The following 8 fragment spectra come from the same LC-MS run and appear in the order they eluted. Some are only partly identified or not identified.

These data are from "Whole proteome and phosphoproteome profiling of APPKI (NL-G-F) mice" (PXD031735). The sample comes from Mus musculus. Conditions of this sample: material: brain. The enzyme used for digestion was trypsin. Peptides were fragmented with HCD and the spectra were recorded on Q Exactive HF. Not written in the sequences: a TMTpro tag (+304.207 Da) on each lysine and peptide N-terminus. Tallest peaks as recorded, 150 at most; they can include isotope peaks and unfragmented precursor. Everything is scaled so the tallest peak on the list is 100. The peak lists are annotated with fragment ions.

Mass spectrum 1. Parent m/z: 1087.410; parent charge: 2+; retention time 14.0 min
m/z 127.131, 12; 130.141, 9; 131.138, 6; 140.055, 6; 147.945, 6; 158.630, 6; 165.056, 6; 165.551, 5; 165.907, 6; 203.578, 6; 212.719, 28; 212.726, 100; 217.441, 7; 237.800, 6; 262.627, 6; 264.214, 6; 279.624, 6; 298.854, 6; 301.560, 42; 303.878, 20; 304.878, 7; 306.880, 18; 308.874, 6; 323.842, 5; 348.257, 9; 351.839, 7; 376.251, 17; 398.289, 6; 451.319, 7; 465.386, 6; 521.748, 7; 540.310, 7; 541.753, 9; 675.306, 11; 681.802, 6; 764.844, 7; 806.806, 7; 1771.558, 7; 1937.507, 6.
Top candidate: no reliable match

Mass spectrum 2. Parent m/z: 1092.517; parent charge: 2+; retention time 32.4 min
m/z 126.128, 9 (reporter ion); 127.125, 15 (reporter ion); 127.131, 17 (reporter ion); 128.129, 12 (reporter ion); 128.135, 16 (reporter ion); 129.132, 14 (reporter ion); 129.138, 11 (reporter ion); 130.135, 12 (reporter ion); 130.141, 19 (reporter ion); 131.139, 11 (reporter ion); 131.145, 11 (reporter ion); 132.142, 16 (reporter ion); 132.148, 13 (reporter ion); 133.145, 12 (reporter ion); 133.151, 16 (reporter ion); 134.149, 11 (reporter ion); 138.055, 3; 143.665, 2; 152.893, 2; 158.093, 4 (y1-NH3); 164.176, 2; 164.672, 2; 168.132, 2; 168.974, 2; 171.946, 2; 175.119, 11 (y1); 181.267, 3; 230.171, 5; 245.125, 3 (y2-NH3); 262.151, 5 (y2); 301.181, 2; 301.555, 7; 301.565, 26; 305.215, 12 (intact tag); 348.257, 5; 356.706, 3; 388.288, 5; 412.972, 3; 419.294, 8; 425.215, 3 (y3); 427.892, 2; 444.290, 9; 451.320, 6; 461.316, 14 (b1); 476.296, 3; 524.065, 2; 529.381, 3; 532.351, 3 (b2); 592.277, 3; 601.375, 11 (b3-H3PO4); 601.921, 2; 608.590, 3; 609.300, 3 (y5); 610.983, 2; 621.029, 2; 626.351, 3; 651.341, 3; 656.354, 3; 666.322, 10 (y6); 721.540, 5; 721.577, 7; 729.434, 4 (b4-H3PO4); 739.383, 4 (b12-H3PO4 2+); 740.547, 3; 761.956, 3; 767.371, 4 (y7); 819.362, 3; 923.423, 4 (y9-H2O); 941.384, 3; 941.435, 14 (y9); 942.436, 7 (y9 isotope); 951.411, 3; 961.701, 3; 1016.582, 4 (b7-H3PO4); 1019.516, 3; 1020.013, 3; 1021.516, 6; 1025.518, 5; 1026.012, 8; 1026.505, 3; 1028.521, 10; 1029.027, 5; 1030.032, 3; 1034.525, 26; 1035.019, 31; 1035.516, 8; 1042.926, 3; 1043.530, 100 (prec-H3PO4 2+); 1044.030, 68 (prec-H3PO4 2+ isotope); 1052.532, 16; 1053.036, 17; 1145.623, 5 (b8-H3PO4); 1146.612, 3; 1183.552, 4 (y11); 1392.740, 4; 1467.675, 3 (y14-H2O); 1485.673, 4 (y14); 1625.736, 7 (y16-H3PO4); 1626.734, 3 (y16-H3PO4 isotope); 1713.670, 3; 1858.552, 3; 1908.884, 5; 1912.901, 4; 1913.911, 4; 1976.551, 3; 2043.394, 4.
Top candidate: RAS(+79.97)QSSLESSTGPSYSR, probability 0.85; RASQSS(+79.97)LESSTGPSYSR, probability 0.10
Too few site-determining ions to place the modification firmly.
Share of listed intensity explained: 61%; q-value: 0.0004; Protein: Regulating synaptic membrane exocytosis protein 2 (Rims2, Q9EQZ7); Protein positions: 1513-1529; Organism: Mus musculus

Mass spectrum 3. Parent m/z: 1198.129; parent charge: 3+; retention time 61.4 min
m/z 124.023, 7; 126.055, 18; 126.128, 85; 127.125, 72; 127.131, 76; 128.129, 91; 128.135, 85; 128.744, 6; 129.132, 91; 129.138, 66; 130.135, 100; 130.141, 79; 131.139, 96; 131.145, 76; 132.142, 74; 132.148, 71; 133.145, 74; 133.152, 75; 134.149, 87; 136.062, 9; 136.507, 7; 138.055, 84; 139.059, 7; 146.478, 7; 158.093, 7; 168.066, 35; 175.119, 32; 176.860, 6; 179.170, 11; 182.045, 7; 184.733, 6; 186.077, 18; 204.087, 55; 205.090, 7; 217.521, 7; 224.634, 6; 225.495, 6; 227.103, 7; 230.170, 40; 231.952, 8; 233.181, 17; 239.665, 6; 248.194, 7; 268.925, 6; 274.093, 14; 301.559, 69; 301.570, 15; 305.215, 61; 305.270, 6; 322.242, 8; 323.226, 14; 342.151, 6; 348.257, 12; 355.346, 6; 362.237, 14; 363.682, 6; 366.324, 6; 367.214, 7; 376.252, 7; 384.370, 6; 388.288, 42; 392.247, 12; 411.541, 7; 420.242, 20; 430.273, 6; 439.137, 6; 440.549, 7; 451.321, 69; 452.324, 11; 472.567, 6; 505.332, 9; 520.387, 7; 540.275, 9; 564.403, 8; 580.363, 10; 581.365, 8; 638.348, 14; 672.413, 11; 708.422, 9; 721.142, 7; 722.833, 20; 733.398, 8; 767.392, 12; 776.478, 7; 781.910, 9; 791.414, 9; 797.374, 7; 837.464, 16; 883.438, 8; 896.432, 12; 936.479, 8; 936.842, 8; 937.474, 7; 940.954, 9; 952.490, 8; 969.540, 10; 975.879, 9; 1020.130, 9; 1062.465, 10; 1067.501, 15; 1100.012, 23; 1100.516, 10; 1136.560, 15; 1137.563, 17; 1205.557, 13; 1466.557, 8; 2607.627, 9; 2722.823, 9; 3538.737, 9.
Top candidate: unknown

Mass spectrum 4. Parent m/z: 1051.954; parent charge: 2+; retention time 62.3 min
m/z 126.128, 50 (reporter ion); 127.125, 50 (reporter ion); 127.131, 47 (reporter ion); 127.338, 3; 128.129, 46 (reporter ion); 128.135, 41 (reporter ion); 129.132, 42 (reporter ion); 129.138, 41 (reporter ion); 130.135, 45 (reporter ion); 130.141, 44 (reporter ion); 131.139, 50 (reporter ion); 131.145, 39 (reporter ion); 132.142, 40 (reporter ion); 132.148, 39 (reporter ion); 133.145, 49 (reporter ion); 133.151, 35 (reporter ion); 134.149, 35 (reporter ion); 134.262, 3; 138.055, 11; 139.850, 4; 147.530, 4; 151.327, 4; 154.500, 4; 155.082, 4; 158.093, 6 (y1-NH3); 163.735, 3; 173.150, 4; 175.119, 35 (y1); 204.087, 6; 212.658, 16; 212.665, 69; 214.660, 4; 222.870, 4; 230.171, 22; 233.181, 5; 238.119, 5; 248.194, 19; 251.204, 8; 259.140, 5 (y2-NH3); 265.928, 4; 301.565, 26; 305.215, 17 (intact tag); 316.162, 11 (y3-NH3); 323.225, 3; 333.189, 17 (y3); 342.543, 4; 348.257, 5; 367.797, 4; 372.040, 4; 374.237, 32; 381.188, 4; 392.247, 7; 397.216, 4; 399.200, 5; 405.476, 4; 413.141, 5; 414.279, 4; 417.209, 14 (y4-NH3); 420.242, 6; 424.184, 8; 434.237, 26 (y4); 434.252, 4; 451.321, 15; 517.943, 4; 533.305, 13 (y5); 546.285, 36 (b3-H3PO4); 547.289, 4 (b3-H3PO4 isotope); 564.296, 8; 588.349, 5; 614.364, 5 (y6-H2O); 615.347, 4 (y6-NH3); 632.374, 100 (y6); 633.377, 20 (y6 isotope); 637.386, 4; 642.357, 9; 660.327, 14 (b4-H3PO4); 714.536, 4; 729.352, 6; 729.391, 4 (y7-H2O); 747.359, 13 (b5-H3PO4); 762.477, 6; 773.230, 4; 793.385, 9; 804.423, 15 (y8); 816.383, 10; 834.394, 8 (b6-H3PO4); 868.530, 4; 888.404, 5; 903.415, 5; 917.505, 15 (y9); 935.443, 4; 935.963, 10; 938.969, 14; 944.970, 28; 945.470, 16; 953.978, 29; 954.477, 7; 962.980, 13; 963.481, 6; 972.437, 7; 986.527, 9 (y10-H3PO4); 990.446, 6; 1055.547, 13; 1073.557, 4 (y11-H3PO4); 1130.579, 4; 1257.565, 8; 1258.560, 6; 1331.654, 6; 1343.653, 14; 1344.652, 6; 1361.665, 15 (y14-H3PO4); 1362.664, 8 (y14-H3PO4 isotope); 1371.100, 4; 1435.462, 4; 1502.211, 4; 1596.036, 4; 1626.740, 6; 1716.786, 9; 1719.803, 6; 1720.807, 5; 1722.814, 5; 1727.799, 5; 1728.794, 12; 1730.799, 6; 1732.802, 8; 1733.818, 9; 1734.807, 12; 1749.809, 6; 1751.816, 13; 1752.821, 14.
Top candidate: S(+79.97)GDNSSSS(+79.97)LGDVVTGTR, probability 0.85; S(+79.97)GDNSSS(+79.97)SLGDVVTGTR, probability 0.10
Too few site-determining ions to place the modification firmly.
Share of listed intensity explained: 59%; Protein: Voltage-dependent L-type calcium channel subunit beta-1 (Cacnb1, Q8R3Z5); Protein positions: 186-202; Organism: Mus musculus

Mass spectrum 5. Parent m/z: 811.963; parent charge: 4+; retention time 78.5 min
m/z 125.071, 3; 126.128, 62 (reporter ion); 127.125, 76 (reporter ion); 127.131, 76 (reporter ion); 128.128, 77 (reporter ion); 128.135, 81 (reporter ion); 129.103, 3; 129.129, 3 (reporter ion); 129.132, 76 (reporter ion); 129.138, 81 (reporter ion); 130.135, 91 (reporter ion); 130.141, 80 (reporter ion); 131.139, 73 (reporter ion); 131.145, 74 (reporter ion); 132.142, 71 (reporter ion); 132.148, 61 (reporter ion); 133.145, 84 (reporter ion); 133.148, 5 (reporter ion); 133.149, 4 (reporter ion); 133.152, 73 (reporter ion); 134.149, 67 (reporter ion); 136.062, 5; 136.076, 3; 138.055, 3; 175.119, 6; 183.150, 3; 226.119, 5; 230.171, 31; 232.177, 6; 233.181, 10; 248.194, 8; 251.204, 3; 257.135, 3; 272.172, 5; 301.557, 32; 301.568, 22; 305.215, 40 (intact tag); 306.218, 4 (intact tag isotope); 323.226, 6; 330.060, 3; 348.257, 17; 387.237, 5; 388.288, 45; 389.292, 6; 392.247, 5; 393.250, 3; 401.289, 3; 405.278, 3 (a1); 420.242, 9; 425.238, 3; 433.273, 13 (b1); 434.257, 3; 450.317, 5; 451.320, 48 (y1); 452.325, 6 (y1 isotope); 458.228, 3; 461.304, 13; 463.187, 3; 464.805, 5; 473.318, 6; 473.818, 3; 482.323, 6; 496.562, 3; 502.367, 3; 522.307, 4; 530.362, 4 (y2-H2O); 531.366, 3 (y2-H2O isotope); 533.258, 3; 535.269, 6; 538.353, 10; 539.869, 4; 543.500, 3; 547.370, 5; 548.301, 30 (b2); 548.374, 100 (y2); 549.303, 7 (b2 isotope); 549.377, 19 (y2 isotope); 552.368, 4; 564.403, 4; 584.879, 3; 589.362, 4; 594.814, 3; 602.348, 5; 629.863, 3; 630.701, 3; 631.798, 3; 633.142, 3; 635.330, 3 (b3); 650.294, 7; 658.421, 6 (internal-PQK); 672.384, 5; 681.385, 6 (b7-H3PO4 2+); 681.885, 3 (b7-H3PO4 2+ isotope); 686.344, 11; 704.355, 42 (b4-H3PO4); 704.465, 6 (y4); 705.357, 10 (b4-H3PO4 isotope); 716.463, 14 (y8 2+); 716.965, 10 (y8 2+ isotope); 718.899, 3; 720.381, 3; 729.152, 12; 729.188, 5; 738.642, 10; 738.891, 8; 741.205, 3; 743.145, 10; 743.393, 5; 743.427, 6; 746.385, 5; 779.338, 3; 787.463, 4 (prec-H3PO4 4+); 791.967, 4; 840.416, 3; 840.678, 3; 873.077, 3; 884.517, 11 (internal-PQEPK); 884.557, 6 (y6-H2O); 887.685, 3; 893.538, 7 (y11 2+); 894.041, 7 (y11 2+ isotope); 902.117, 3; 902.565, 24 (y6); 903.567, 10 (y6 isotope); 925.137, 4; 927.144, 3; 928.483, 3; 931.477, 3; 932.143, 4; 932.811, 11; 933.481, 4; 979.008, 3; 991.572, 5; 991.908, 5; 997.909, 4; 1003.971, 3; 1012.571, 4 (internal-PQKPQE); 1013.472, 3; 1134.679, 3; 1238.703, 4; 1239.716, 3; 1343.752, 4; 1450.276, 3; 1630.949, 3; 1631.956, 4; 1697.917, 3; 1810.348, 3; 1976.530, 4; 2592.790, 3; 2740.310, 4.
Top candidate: QDSS(+79.97)PQKPQEPKPTGVPK, probability 0.90
Share of listed intensity explained: 74%; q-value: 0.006

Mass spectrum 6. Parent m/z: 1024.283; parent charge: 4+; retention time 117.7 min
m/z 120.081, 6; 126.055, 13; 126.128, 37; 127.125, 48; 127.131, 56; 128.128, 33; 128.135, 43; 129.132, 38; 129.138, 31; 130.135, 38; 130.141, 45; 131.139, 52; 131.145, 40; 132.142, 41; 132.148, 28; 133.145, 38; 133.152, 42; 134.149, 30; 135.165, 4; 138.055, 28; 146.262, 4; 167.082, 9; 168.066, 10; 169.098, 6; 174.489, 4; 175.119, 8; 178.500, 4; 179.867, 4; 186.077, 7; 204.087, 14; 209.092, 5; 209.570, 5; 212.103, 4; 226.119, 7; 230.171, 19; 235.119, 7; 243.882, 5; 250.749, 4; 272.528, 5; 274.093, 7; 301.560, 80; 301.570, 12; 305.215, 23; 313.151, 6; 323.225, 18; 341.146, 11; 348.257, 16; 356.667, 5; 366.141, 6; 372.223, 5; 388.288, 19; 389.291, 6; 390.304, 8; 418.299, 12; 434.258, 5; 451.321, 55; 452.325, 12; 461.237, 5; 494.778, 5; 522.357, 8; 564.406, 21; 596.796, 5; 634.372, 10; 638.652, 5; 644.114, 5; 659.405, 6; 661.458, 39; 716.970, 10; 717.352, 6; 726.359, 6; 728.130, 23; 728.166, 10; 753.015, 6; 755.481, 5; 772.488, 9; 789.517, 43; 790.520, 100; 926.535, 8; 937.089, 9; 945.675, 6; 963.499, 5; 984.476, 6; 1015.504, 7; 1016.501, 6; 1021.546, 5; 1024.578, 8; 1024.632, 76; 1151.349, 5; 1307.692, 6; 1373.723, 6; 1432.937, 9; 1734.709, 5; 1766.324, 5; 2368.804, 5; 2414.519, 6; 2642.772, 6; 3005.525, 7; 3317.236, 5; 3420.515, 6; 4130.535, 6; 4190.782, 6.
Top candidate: none found

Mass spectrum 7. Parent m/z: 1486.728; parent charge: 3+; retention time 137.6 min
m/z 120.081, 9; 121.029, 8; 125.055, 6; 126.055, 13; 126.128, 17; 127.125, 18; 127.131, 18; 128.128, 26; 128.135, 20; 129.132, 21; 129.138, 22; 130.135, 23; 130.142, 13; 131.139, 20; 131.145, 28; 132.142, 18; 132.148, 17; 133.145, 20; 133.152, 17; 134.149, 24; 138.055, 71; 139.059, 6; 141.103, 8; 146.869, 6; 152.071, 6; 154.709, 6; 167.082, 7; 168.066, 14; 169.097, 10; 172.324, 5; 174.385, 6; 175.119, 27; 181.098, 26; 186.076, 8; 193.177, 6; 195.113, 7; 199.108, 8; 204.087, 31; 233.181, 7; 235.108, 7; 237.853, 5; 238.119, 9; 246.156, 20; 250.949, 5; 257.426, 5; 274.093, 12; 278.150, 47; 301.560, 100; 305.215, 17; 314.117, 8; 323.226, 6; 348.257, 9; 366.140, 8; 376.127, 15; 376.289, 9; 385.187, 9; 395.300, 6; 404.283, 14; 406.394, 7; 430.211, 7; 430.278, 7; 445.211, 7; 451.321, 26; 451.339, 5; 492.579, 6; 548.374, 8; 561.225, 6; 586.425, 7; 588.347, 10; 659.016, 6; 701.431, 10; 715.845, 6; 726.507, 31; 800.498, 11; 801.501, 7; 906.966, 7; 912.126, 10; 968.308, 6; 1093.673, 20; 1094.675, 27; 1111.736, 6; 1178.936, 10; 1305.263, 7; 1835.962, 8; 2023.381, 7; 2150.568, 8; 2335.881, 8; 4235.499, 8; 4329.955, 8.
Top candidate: unknown

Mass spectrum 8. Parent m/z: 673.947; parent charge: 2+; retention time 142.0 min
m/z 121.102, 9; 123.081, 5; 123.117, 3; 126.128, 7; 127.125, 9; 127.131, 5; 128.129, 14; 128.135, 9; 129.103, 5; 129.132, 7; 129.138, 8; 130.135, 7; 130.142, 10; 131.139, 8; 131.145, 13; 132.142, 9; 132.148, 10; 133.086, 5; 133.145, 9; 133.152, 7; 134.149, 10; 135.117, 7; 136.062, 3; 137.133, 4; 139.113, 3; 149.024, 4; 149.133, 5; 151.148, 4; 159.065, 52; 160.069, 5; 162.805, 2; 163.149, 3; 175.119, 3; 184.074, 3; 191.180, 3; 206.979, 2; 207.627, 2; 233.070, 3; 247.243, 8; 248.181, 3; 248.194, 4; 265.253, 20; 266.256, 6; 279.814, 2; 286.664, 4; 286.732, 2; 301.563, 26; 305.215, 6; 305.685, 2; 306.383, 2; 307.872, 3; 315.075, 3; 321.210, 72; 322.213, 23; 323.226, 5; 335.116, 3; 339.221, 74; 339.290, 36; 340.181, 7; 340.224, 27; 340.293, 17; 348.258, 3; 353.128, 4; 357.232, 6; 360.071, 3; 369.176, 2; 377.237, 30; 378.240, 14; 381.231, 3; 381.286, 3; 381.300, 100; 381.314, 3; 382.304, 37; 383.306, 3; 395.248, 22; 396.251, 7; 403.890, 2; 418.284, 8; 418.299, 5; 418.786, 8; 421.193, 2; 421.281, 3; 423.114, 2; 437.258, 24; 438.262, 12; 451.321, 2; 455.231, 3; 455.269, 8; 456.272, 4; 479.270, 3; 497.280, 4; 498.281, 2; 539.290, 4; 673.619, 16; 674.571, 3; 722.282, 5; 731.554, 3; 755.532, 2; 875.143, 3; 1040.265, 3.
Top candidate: unassigned